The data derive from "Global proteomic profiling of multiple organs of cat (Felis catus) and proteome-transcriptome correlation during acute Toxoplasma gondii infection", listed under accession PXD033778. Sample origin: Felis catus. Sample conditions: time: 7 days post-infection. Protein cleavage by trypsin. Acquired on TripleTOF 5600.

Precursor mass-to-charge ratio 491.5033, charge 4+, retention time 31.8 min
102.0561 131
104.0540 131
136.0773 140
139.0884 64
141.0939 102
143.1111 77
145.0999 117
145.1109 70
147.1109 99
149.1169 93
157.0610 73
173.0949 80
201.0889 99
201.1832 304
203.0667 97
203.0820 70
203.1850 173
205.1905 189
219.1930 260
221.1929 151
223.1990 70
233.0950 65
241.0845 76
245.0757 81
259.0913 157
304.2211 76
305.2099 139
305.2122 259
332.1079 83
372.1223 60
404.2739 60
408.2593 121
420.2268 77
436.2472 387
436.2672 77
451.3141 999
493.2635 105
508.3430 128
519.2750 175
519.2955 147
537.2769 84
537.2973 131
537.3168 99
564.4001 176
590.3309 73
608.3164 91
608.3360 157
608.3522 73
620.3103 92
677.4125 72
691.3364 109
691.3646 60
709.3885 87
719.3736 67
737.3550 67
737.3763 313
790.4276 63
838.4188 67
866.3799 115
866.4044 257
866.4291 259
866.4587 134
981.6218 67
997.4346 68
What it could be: {"[+304.2054]-MTAEEMASDELK[+304.2054]": "99%"}
Formula: C68[13C]14H139N19[15N]2O29S2
Monoisotopic mass: 1961.9899 Da
Intensity explained: 38%
Backbone bonds with an ion: 7 of 11
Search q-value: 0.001
From protein: Transcription elongation factor A1 (TCEA1, A0ABI7Y3J7)
Protein positions: 223-234
Measured neutral mass: 1961.984 Da
Explained peaks: 104.0540 M immonium; 305.2099 cleaved tag; 332.1079 int SDE; 408.2593 a1; 436.2472 b1; 451.3141 y1; 519.2955 b2-H2O; 537.2973 b2; 564.4001 y2; 590.3309 b3-H2O; 608.3360 b3; 719.3736 b4-H2O; 737.3763 b4; 838.4188 a5; 866.4291 b5